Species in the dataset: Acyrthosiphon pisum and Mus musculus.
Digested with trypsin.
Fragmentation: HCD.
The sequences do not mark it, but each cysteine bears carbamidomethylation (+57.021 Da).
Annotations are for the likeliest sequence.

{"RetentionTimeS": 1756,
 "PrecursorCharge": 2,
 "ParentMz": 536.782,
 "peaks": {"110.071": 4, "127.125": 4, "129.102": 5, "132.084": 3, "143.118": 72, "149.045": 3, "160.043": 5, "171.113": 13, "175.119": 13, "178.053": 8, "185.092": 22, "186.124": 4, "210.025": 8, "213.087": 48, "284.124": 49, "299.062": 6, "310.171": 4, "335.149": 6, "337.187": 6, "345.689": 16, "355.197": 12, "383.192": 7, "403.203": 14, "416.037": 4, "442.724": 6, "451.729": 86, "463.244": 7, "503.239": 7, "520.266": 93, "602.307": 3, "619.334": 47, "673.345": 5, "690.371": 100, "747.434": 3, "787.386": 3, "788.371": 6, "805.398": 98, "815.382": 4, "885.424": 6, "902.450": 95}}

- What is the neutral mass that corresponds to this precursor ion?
  M = (m/z − 1.00728) × 2 = 1071.549 Da.

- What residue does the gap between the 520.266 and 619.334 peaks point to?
  That is a gap of 99.068, so it matches valine (V) (residue mass 99.068).

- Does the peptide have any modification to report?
  No modification to report.

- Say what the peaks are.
  y1 +R	175.119
y2 +C	335.149
y3 +K	463.244
y4 +G	520.266
y5 +V	619.334
y5^2	310.171
y6 +A	690.371
y6^2	345.689
y7 +D	805.398
y7^2	403.203
y8 +P	902.450
y8^2	451.729
b2 +AV	171.113
b4 +PD	383.192
y4-NH3	503.239
y5-NH3	602.307
y6-NH3	673.345
y7-H2O	787.386
y7-NH3	788.371
y8-NH3	885.424
y8-H2O^2	442.724
a2	143.118
a4	355.197
internal PD-CO	185.092
internal GK	186.124
internal PD	213.087
internal PDA	284.124

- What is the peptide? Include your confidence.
  * AVPDAVGKCR	0.99

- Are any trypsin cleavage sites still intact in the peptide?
  Yes, 1: after K8.